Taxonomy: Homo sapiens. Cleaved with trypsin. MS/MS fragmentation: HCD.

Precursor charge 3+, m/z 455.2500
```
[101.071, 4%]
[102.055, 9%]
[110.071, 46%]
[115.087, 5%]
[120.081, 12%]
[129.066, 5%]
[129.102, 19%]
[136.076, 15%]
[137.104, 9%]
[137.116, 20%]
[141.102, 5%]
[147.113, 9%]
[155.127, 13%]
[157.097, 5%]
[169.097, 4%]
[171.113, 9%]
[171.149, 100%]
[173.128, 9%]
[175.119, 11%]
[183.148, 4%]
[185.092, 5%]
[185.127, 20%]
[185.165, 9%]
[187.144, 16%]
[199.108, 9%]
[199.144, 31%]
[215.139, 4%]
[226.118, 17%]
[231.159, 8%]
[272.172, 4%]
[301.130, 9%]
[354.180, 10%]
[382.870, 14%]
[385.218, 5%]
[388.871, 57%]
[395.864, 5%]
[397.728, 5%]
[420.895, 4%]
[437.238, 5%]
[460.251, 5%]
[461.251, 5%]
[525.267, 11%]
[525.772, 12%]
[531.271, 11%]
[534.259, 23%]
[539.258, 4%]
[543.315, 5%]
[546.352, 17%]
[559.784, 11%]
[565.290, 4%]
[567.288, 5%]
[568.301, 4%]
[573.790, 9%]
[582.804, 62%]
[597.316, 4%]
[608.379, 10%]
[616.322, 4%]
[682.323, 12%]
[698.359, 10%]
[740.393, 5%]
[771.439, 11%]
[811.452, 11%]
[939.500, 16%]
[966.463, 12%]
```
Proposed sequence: VVPQQITHTSPR via the M+1 peak [more likely than not]; else VVPQ[Deamidated]QITHTSPR [less likely]
The extra dalton could be deamidation or an isotope peak.
Taxon: Homo sapiens | Precursor neutral mass: 1362.728 Da (M+1 peak)
Peak assignments for the first candidate: {"175.119": "y1", "272.172": "y2", "460.251": "y4", "597.316": "y5", "698.359": "y6", "939.500": "y8", "582.804": "y10++", "199.144": "b2", "461.251": "y8-H2O++", "525.772": "y9-NH3++", "171.149": "a2", "354.180": "internal-PQQ", "101.071": "immonium Q", "110.071": "immonium H"}